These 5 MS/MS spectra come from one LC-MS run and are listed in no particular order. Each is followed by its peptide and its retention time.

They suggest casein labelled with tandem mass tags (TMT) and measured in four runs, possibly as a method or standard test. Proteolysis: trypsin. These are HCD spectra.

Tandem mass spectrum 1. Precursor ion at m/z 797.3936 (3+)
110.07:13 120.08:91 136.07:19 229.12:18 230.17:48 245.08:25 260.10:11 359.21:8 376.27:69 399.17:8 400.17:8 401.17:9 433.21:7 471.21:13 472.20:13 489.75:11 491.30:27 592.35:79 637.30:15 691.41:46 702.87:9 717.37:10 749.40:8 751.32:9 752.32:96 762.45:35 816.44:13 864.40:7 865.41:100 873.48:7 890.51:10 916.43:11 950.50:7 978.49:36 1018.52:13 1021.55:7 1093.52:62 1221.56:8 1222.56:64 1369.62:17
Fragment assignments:
ion	m/z
immonium F	120.08
immonium Y	136.07
int(DL)	229.12
tag ion	230.17
int(DE)	245.08
int(MQ)	260.10
b1	359.21
y1	376.27
y2	491.30
y3	592.35
b3	637.30
y4	691.41
b4	752.32
y5	762.45
b5	865.41
y6-NH3	873.48
y6	890.51
a6	950.50
b6	978.49
y7	1021.55
b7	1093.52
b8	1222.56
b9	1369.62
Candidates:
- [TMT6plex]-EYDDLLDEFMQAVTDK[TMT6plex] - high
RT: 36.9 min

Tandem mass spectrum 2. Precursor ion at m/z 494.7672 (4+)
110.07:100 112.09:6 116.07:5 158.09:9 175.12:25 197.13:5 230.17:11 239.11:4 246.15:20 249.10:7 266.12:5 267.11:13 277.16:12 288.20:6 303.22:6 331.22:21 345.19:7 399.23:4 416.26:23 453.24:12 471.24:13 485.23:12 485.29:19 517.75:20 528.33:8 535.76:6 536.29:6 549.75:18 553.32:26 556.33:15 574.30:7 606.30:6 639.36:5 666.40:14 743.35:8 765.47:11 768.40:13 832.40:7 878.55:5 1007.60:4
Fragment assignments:
ion	m/z
immonium H	110.07
immonium R-NH3	112.09
y1-NH3	158.09
y1	175.12
tag ion	230.17
int(EH-CO)	239.11
int(EH-H2O)	249.10
int(HQ)	266.12
int(EH)	267.11
y4(2+)	277.16
y2	288.20
a1	303.22
b1	331.22
y3-NH3	399.23
y3	416.26
b7(2+)	485.23
b3	485.29
a4	528.33
y4-NH3	536.29
b8(2+)	549.75
y4	553.32
b4	556.33
b9(2+)	606.30
b5-CH4SO	639.36
y5	666.40
y6	765.47
b6-CH4SO	768.40
b6	832.40
y7	878.55
y8	1007.60
Candidates:
- [TMT6plex]-TPGAM[Oxidation]EHELVLHQLR - high
RT: 12.9 min

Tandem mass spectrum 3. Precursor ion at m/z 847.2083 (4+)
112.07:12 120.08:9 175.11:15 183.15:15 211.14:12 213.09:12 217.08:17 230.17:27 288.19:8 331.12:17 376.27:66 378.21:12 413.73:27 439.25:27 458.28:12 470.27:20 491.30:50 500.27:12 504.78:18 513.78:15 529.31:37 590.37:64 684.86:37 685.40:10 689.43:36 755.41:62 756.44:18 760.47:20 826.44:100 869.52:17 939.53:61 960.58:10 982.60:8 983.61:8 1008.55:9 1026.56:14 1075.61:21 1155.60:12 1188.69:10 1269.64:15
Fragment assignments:
ion	m/z
immonium F	120.08
int(PL-CO)	183.15
int(PL)	211.14
int(SE)	217.08
tag ion	230.17
int(SEN)	331.12
y1	376.27
int(PLLD)	439.25
b2	458.28
y2	491.30
b3	529.31
y3	590.37
y4	689.43
b5	755.41
y5	760.47
b6	826.44
b7	939.53
y7	960.58
b8-H2O	1008.55
b8	1026.56
y8	1075.61
b9	1155.60
y9	1188.69
b10	1269.64
Candidates:
- [TMT6plex]-VEAPEALSENVLFGMGNPLLDISAVVDK[TMT6plex] - high
RT: 38.5 min

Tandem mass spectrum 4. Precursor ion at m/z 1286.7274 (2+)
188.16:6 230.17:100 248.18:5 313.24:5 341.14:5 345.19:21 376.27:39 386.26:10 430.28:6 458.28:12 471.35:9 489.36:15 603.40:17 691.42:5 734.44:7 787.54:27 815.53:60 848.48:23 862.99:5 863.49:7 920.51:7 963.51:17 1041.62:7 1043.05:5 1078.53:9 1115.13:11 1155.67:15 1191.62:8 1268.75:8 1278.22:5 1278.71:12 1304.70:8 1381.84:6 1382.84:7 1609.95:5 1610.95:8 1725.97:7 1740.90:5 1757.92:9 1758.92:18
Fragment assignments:
ion	m/z
tag ion	230.17
int(PEN)	341.14
b1	345.19
y1	376.27
a2	430.28
b2	458.28
y2-H2O	471.35
y2	489.36
y3	603.40
b8(2+)	691.42
y4	734.44
a3	787.54
b3	815.53
y5	848.48
b11(2+)	862.99
b11(2+)+i	863.49
y6	963.51
b5	1041.62
y7	1078.53
b6	1155.67
y8	1191.62
b7	1268.75
precursor-NH3(2+)	1278.22
precursor-NH3(2+)+i	1278.71
y9	1304.70
b8	1381.84
b8+i	1382.84
b10	1609.95
b10+i	1610.95
y13-NH3	1740.90
y13	1757.92
y13+i	1758.92
Candidates:
- [TMT6plex]-DLK[TMT6plex]PENILLDDNMNIK[TMT6plex] - high
RT: 22.8 min

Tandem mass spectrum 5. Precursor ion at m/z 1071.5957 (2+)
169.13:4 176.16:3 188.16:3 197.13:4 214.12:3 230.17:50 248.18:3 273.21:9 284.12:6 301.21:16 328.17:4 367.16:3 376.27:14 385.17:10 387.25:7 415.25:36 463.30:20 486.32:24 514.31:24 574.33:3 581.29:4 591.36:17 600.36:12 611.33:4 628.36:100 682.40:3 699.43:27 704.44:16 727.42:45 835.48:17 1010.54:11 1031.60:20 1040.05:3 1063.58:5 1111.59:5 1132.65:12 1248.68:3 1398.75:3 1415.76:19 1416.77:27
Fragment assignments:
ion	m/z
int(VP-CO)	169.13
int(VP)	197.13
int(NV)	214.12
tag ion	230.17
a1	273.21
int(PAD)	284.12
b1	301.21
int(PVM)	328.17
y1	376.27
int(PADT)	385.17
a2	387.25
b2	415.25
y2	463.30
a3	486.32
b3	514.31
y3-NH3	574.33
int(PADTPV)	581.29
y3	591.36
a4	600.36
b4-NH3	611.33
b4	628.36
a5	699.43
y4	704.44
b5	727.42
y5	835.48
b8	1010.54
y7	1031.60
b9	1111.59
y8	1132.65
y11-NH3	1398.75
y11	1415.76
y11+i	1416.77
Candidates:
- [TMT6plex]-ANVNVPADTPVMLQSK[TMT6plex] - high
RT: 18.6 min